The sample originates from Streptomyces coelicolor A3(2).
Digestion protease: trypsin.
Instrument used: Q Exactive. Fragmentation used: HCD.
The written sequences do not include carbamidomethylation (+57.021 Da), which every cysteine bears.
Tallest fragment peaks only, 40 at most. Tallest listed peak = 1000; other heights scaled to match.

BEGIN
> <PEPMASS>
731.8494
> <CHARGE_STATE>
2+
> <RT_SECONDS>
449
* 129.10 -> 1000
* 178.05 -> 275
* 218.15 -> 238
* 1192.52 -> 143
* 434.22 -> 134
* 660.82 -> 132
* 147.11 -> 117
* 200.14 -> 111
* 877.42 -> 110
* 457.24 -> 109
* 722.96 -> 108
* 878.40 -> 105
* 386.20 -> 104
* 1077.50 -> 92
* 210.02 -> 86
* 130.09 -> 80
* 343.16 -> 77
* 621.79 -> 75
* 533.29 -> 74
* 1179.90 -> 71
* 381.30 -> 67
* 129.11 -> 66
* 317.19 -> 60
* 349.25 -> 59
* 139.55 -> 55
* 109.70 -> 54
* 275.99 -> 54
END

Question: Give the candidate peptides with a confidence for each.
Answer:
1. AAKDAEGSAEVSEAK (0.99)

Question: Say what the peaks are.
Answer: [(129.10, "y1-H2O"), (218.15, "y2"), (1192.52, "y12"), (434.22, "y4"), (660.82, "y13++"), (147.11, "y1"), (200.14, "y2-H2O"), (877.42, "y9"), (457.24, "b5"), (386.20, "b4"), (1077.50, "y11"), (130.09, "y1-NH3"), (533.29, "y5")]

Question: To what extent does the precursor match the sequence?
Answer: The m/z calculates to 731.8546, so the error is -7.2 ppm.

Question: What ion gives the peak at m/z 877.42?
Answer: The ion observed at m/z 877.42 is y9. It represents the last 9 residues (GSAEVSEAK), charge 1+.